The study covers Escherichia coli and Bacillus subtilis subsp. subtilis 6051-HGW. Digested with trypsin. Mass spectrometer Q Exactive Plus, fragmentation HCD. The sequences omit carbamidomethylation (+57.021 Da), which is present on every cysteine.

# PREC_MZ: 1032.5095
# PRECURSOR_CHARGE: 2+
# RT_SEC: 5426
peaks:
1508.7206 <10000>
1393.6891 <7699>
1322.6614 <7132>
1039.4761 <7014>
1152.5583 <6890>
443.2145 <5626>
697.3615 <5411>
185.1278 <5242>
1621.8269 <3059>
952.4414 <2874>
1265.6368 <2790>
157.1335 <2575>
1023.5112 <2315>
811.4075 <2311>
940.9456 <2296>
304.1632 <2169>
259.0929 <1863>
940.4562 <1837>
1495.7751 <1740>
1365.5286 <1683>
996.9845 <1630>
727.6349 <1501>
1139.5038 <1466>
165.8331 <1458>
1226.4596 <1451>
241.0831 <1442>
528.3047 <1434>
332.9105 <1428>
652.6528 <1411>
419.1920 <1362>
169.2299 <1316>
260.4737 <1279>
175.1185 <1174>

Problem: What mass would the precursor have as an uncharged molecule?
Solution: That works out to 2063.004 Da: (m/z − 1.00728) × 2.

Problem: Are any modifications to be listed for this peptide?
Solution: No.

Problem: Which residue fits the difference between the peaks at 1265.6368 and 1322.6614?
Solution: Measured gap 57.0246 versus residue mass 57.0215: a match to glycine (G).

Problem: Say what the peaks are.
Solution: 304.1632 is y2 | 419.1920 is y3 | 952.4414 is y7 | 1039.4761 is y8 | 1152.5583 is y9 | 1265.6368 is y10 | 1322.6614 is y11 | 1393.6891 is y12 | 697.3615 is y12++ | 1508.7206 is y13 | 1621.8269 is y14 | 811.4075 is y14++ | 940.4562 is y16++ | 996.9845 is y17++ | 185.1278 is b2 | 443.2145 is b4 | 157.1335 is a2 | 1023.5112 is prec-H2O++ | 241.0831 is internal EE-H2O | 259.0929 is internal EE

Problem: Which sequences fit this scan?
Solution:
1) ALEEIDAGLLSFEKEDRE, probability 0.99

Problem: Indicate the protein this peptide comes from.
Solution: DNA-directed RNA polymerase subunit omega (rpoZ, O35011, Bacillus subtilis), residues 50 to 67.

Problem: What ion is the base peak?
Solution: The peak at m/z 1508.7206 is y13: the last 13 residues (DAGLLSFEKEDRE), charge 1+.

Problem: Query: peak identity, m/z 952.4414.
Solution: It is y7 at m/z 952.4414: the last 7 residues (FEKEDRE), charge 1+.

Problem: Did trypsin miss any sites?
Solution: Yes, 2; the enzyme did not cut after K14 and R17.